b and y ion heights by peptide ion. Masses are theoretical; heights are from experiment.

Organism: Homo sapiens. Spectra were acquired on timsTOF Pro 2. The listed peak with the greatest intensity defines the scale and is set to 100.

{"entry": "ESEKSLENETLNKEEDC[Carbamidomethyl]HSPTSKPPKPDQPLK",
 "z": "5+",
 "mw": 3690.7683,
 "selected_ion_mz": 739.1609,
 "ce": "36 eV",
 "data": [[474.219, 56, "b4"], [485.308, 68, "y4"], [510.298, 96, "y9++"], [630.801, 72, "b11++"], [697.388, 44, "y6"], [716.912, 100, "y13++"], [760.428, 89, "y14++"], [917.421, 41, "b8"], [922.536, 78, "y8"], [938.426, 58, "b16++"], [1018.442, 83, "b17++"], [1046.464, 43, "b9"], [1130.487, 54, "b19++"], [1147.511, 8, "b10"], [1260.595, 57, "b11"]]}

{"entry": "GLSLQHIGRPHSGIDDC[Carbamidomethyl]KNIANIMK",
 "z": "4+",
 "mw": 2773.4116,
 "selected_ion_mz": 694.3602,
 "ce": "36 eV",
 "data": [[258.145, 63, "b3"], [278.153, 73, "y2"], [371.229, 38, "b4"], [391.237, 42, "y3"], [466.273, 56, "y8++"], [481.780, 74, "b9++"], [499.287, 40, "b5"], [505.280, 47, "y4"], [546.289, 55, "y9++"], [576.317, 51, "y5"], [603.802, 60, "y10++"], [636.346, 41, "b6"], [670.863, 53, "b13++"], [689.401, 56, "y6"], [727.405, 72, "b14++"], [749.430, 58, "b7"], [784.918, 58, "b15++"], [789.884, 96, "y14++"], [803.444, 100, "y7"], [806.452, 47, "b8"], [842.432, 64, "b16++"], [906.940, 67, "y16++"], [922.447, 67, "b17++"], [931.539, 24, "y8"], [962.553, 22, "b9"], [986.495, 42, "b18++"], [1013.501, 33, "y18++"], [1091.570, 40, "y9"], [1192.598, 44, "b22++"], [1202.602, 52, "y21++"]]}

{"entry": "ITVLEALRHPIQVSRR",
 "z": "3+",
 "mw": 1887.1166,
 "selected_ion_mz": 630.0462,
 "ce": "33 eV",
 "data": [[323.193, 50, "y5++"], [427.292, 82, "b4"], [428.262, 77, "y7++"], [496.791, 46, "y8++"], [556.334, 67, "b5"], [565.838, 54, "b10++"], [627.371, 46, "b6"], [631.384, 100, "y10++"], [645.379, 45, "y5"], [666.902, 67, "y11++"], [686.409, 69, "b12++"], [731.423, 69, "y12++"], [779.459, 44, "b14++"], [787.966, 43, "y13++"], [837.500, 30, "y14++"], [855.516, 19, "y7"], [857.510, 63, "b15++"], [888.024, 93, "y15++"], [1033.615, 27, "b9"], [1371.811, 14, "b12"]]}

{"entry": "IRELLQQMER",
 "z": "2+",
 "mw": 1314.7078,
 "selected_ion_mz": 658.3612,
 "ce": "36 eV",
 "data": [[435.202, 93, "y3"], [512.319, 52, "b4"], [563.261, 72, "y4"], [625.403, 64, "b5"], [691.319, 85, "y5"], [753.462, 80, "b6"], [804.403, 80, "y6"], [881.520, 54, "b7"], [917.487, 76, "y7"], [1012.561, 51, "b8"], [1046.530, 100, "y8"], [1141.603, 78, "b9"]]}

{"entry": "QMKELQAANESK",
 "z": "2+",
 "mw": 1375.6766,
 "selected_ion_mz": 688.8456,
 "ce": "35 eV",
 "data": [[548.267, 100, "y5"], [619.305, 67, "y6"], [630.328, 80, "b5"], [747.363, 63, "y7"], [860.447, 54, "y8"], [989.490, 61, "y9"], [1117.585, 48, "y10"]]}

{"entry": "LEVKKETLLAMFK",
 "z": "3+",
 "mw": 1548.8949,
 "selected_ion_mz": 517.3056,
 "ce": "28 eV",
 "data": [[294.181, 55, "y2"], [342.202, 32, "b3"], [425.222, 46, "y3"], [471.287, 5, "b8++"], [496.259, 43, "y4"], [527.829, 39, "b9++"], [540.810, 70, "y9++"], [563.348, 59, "b10++"], [609.343, 36, "y5"], [654.391, 100, "y11++"], [718.913, 38, "y12++"], [722.427, 7, "y6"], [727.435, 54, "b6"], [823.475, 47, "y7"], [828.483, 23, "b7"], [941.567, 34, "b8"], [952.517, 49, "y8"], [1080.612, 38, "y9"], [1208.707, 32, "y10"]]}

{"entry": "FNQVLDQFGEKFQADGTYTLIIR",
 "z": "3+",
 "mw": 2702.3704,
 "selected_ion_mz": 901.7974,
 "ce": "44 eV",
 "data": [[262.119, 65, "b2"], [390.177, 59, "b3"], [401.287, 47, "y3"], [489.246, 65, "b4"], [514.371, 69, "y4"], [602.330, 59, "b5"], [615.419, 32, "y5"], [717.357, 23, "b6"], [727.359, 58, "b12++"], [763.422, 50, "y13++"], [778.482, 30, "y6"], [845.415, 30, "b7"], [856.454, 55, "y15++"], [879.530, 17, "y7"], [929.989, 48, "y16++"], [936.551, 20, "y8"], [963.455, 63, "b17++"], [994.018, 83, "y17++"], [1044.987, 24, "b18++"], [1051.531, 100, "y18++"], [1051.578, 39, "y9"], [1108.073, 78, "y19++"], [1122.615, 35, "y10"], [1157.608, 67, "y20++"], [1178.548, 91, "b10"], [1221.637, 59, "y21++"], [1250.674, 43, "y11"], [1397.742, 32, "y12"]]}

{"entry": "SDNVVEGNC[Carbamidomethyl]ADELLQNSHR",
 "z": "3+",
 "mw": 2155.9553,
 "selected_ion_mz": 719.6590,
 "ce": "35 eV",
 "data": [[317.109, 54, "b3"], [416.178, 100, "b4"], [513.253, 88, "y4"], [515.246, 60, "b5"], [641.311, 40, "y5"], [644.289, 79, "b6"], [671.812, 75, "y11++"], [754.395, 72, "y6"], [757.344, 76, "y13++"], [821.866, 78, "y14++"], [867.480, 53, "y7"], [871.400, 93, "y15++"], [977.955, 76, "y17++"], [996.522, 82, "y8"], [1111.549, 52, "y9"], [1182.586, 44, "y10"]]}

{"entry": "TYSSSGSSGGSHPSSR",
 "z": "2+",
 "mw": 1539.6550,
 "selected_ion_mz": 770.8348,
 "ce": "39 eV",
 "data": [[446.236, 69, "y4"], [727.348, 36, "y7"], [784.370, 95, "y8"], [871.402, 100, "y9"], [958.434, 64, "y10"], [1276.551, 18, "y14"]]}

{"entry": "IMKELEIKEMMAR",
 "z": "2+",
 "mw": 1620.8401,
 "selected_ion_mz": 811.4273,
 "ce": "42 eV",
 "data": [[502.269, 84, "b4"], [508.237, 100, "y4"], [637.280, 72, "y5"], [744.396, 96, "b6"], [765.375, 87, "y6"], [878.459, 84, "y7"], [1007.501, 43, "y8"]]}

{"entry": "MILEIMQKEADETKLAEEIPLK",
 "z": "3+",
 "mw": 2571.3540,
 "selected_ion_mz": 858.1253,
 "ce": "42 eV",
 "data": [[245.132, 35, "b2"], [260.197, 52, "y2"], [357.250, 47, "y3"], [358.216, 40, "b3"], [470.334, 14, "y4"], [487.258, 53, "b4"], [558.793, 84, "b9++"], [571.345, 59, "y10++"], [594.312, 69, "b10++"], [599.376, 28, "y5"], [600.343, 47, "b5"], [635.866, 65, "y11++"], [716.347, 44, "b12++"], [728.419, 60, "y6"], [728.898, 100, "y13++"], [731.383, 44, "b6"], [799.456, 20, "y7"], [857.467, 36, "y15++"], [859.442, 45, "b7"], [887.460, 31, "b15++"], [912.540, 83, "y8"], [921.496, 35, "y16++"], [987.017, 82, "y17++"], [987.500, 63, "b17++"], [987.537, 81, "b8"], [1040.635, 18, "y9"], [1043.559, 41, "y18++"], [1052.021, 38, "b18++"], [1108.080, 40, "y19++"], [1108.563, 49, "b19++"], [1141.683, 13, "y10"], [1164.622, 76, "y20++"], [1187.616, 38, "b10"], [1221.164, 49, "y21++"], [1302.643, 27, "b11"], [1385.752, 52, "y12"], [1431.686, 7, "b12"]]}

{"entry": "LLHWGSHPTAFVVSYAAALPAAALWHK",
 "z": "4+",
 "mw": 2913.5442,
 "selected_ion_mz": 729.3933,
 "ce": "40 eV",
 "data": [[284.172, 75, "y2"], [364.234, 97, "b3"], [447.253, 59, "y8++"], [470.251, 17, "y3"], [515.267, 61, "b9++"], [550.314, 34, "b4"], [550.785, 66, "b10++"], [583.335, 35, "y4"], [607.335, 28, "b5"], [610.351, 66, "y12++"], [624.320, 78, "b11++"], [654.372, 31, "y5"], [673.854, 100, "b12++"], [694.367, 23, "b6"], [723.388, 77, "b13++"], [725.409, 50, "y6"], [766.904, 58, "b14++"], [796.446, 50, "y7"], [831.426, 39, "b7"], [848.436, 64, "b15++"], [883.954, 26, "b16++"], [893.499, 68, "y8"], [919.473, 49, "b17++"], [1006.583, 22, "y9"], [1029.526, 31, "b9"], [1077.620, 20, "y10"], [1100.564, 31, "b10"], [1148.657, 35, "y11"], [1219.695, 39, "y12"], [1247.632, 30, "b11"], [1346.700, 30, "b12"]]}

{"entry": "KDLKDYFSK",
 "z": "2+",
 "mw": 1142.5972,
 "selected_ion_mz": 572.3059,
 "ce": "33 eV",
 "data": [[357.213, 33, "b3"], [381.213, 64, "y3"], [485.308, 34, "b4"], [544.277, 51, "y4"], [600.335, 29, "b5"], [659.304, 77, "y5"], [763.398, 31, "b6"], [787.398, 50, "y6"], [900.483, 78, "y7"], [910.467, 100, "b7"], [997.499, 32, "b8"], [1015.509, 78, "y8"]]}

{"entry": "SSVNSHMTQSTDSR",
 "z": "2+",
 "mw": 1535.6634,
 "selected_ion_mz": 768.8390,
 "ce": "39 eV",
 "data": [[262.151, 91, "y2"], [274.140, 51, "b3"], [377.178, 64, "y3"], [565.258, 8, "y5"], [612.274, 100, "b6"], [693.316, 32, "y6"], [743.314, 40, "b7"], [794.364, 65, "y7"], [844.362, 19, "b8"], [925.404, 63, "y8"], [972.420, 69, "b9"], [1062.463, 44, "y9"], [1149.495, 42, "y10"], [1263.538, 44, "y11"], [1275.527, 50, "b12"]]}